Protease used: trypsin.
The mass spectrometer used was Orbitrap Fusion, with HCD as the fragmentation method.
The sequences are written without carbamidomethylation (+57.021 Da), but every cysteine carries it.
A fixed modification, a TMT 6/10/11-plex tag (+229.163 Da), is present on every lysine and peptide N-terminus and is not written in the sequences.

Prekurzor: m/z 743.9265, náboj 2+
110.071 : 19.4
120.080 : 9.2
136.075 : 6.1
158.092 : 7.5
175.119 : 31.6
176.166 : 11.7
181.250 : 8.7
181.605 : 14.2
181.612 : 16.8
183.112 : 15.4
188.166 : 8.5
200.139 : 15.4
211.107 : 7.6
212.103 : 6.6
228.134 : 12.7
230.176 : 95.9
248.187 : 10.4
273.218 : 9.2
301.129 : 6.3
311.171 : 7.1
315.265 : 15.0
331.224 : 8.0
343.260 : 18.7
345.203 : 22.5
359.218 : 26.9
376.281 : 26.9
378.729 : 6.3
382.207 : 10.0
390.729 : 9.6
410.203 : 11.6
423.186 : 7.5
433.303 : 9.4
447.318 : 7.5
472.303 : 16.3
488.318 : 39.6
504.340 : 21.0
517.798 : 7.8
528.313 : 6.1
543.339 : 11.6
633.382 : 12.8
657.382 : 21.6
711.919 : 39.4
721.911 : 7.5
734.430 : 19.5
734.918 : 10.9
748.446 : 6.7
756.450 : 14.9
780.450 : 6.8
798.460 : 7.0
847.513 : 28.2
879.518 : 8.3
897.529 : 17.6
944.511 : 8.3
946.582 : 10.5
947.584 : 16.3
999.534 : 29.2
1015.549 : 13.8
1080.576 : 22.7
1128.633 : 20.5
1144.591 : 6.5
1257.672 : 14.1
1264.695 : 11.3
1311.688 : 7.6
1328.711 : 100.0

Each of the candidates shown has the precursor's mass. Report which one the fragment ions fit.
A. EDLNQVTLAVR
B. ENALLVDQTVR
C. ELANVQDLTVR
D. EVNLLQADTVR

C. b and y ion matches: 3 for A, 4 for B, 11 for C and 3 for D.

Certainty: firm, 99%
Fragment annotation:
- 175.119: y_1+
- 488.318: y_4+
- 944.511: y_8+
- 1015.549: y_9+
- 1128.633: y_10+
- 359.218: b_1+
- 472.303: b_2+
- 543.339: b_3+
- 657.382: b_4+
- 756.450: b_5+
- 999.534: b_7+
- 158.092: y_1-NH3+
- 331.224: a_1+
- 734.918: precursor-H2O++